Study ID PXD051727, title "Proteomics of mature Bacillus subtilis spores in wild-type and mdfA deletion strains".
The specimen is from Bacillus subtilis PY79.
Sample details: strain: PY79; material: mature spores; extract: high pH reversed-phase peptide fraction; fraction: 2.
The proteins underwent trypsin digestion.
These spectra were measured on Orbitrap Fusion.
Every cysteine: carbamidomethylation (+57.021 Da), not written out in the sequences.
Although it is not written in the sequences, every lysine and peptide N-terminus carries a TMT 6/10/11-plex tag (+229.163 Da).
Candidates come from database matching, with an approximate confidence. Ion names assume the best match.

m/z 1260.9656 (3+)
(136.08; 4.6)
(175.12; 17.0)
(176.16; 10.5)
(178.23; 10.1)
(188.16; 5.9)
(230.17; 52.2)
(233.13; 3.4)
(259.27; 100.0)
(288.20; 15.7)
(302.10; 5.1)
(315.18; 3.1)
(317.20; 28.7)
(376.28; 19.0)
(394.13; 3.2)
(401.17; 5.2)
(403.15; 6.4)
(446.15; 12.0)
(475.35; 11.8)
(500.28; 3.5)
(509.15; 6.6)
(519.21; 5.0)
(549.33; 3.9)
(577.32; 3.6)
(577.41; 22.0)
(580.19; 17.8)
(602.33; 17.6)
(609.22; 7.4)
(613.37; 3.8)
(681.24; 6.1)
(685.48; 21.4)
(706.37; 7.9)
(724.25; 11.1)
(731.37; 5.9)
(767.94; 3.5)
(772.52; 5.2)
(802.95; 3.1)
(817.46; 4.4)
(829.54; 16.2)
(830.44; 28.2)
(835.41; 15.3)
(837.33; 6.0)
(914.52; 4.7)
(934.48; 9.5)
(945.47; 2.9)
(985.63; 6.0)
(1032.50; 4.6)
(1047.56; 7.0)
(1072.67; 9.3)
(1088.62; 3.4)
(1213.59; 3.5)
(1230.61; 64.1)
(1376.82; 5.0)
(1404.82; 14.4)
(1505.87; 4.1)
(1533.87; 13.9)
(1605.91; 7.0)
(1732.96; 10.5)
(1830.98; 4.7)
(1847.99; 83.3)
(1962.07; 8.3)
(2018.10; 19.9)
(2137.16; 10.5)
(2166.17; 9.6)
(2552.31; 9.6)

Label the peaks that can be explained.
m/z 175.12: y1+ +R
m/z 602.33: y6+
m/z 731.37: y7+ +E
m/z 830.44: y8+ +V
m/z 945.47: y9+ +D
m/z 1032.50: y10+ +S
m/z 1230.61: y12+ +PT
m/z 317.20: b1+ +S
m/z 577.32: b3+ +PY
m/z 706.37: b4+ +E
m/z 835.41: b5+ +E
m/z 934.48: b6+ +V
m/z 1047.56: b7+ +L
m/z 1404.82: b8+ +K
m/z 1533.87: b9+ +E
m/z 802.95: b10++ +A
m/z 1732.96: b11+ +Q
m/z 1847.99: b12+ +D
m/z 2018.10: b14+ +LG
m/z 1213.59: y12-NH3+
m/z 549.33: a3+
m/z 1376.82: a8+
m/z 1505.87: a9+
m/z 401.17: internal DPTS
m/z 519.21: internal PYEE
m/z 136.08: Imm-Y
m/z 230.17: tag ion

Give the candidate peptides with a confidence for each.
SPYEEVLKEAQDLGFAEADPTSDVEGLDAAR
How sure: 0.99